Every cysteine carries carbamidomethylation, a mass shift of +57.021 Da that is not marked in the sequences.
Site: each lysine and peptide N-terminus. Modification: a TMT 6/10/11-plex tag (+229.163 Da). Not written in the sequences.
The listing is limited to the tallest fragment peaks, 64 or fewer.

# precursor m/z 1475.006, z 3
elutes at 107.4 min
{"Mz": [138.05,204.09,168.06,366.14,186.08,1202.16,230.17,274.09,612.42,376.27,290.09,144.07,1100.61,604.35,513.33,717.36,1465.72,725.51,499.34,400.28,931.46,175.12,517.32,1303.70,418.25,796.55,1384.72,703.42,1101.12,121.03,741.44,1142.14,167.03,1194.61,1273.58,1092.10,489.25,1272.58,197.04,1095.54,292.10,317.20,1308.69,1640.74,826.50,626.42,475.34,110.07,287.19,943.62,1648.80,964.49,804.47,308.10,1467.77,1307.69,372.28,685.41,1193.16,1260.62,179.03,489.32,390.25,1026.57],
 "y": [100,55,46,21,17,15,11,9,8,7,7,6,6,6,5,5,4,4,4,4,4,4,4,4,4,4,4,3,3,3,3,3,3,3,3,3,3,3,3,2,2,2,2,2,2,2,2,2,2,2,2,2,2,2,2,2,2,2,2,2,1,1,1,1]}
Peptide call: GLGFN(+2220.77)LTELAEAEIHK isolated at M+2 (confidence 0.90)
Mods: an N-glycan of composition HexNAc4Hex5NeuAc1NeuGc1 on N5
Calculated monoisotopic mass: 4419.9979 Da
Explained intensity: 74%
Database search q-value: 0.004
Species: Bos taurus
Observed mass: 4421.996 Da (M+2 peak)
Peak assignments: 110.07 [imm(H)], 138.05 [oxonium HexNAc fragment], 144.07 [oxonium HexNAc fragment], 168.06 [oxonium HexNAc-2H2O], 186.08 [oxonium HexNAc-H2O], 204.09 [oxonium HexNAc], 230.17 [whole tag], 274.09 [oxonium NeuAc-H2O], 287.19 [b1], 290.09 [oxonium NeuGc-H2O], 292.10 [oxonium NeuAc], 308.10 [oxonium NeuGc], 366.14 [oxonium HexHexNAc], 372.28 [a2], 376.27 [y1], 400.28 [b2], 513.33 [y2], 626.42 [y3], 826.50 [y5], 1026.57 [y7], 1100.61 [Y0++], 1202.16 [Y1++], 1303.70 [Y2++], 1384.72 [Y3++]

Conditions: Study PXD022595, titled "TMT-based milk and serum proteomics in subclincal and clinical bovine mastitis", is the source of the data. Sample from Bos taurus. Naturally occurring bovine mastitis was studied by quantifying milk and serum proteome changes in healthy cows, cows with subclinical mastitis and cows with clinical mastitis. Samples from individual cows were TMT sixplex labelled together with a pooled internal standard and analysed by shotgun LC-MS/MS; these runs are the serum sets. Conditions of this sample: material: serum. Protein cleavage by trypsin. Spectra from Q Exactive.